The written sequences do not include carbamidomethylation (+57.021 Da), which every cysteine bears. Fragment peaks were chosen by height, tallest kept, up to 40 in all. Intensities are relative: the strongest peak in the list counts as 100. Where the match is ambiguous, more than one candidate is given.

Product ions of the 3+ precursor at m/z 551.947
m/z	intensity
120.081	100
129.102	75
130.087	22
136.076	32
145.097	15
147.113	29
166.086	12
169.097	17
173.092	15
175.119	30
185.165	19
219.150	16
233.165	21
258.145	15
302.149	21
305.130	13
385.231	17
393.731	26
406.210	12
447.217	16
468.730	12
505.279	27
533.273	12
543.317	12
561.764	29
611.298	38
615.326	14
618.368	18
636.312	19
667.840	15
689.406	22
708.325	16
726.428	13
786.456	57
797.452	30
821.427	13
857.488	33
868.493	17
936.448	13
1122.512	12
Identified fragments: y1 +R at 175.119; y5 at 505.279; y6 +M at 636.312; y8 +GK at 821.427; y9 +D at 936.448; y9²⁺ at 468.730; y11 +GE at 1122.512; y11²⁺ at 561.764; y12²⁺ +V at 611.298; y13²⁺ +I at 667.840; b2 +AT at 173.092; b3-H2O at 302.149; a2 at 145.097; F immonium at 120.081
Assignment: ATFIVGEDGKMTASAR
Match confidence: high, 99%
PTMs: none | Elemental formula: C70H116N20O24S | Matched intensity: 38% | Cleavages seen: 9 of 15 | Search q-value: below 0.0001 | Protein match: Plasma retinol-binding protein II (RETB1, E6ZHA0) | Protein positions: 58-73 | Taxon: Dicentrarchus labrax | Observed mass: 1652.819 Da

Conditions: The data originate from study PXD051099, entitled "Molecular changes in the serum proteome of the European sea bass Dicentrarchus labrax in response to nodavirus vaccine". Biological source: Dicentrarchus labrax. Enzyme: trypsin. Instrument for these spectra: Orbitrap Exploris 480.